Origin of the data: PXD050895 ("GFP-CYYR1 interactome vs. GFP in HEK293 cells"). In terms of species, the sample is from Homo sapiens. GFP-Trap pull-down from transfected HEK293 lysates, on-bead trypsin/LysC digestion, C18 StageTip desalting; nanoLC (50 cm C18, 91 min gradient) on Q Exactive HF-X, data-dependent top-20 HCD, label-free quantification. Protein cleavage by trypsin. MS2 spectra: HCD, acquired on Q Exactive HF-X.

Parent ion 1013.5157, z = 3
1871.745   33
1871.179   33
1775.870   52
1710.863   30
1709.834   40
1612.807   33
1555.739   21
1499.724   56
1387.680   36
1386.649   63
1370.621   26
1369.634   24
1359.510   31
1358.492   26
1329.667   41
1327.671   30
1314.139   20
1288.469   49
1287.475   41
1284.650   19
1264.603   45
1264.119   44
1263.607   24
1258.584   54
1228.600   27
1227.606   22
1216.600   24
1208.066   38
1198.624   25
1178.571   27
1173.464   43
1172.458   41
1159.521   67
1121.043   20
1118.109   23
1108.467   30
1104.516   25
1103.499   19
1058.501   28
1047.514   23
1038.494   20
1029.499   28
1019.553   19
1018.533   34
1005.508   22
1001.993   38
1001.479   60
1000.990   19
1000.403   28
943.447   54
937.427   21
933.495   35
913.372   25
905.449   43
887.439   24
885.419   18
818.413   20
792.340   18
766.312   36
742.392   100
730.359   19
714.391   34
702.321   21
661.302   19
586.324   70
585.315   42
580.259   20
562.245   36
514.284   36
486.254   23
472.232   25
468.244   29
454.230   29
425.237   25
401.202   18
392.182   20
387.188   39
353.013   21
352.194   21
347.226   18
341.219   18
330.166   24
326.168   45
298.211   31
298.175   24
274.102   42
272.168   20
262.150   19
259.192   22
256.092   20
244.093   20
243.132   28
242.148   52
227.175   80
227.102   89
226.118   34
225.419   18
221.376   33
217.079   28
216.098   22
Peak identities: 347.226 = y3; 943.447 = y8; 1159.521 = y10; 580.259 = y10^2; 1258.584 = y11; 1386.649 = y12; 1499.724 = y13; 1612.807 = y14; 1775.870 = y15; 1227.606 = y21^2; 472.232 = b5; 585.315 = b6; 1369.634 = y12-NH3; 454.230 = b5-H2O
First choice: VVGSELVDTYTVYIIQVTDGSHEWTVK
Est. probability: 90%
Mods: none
Elemental formula: C138H212N32O45
Theoretical neutral mass: 3037.5284 Da
Intensity explained: 17%
Cleavages seen: 10 of 26
Taxon: Homo sapiens
Measured neutral mass: 3037.525 Da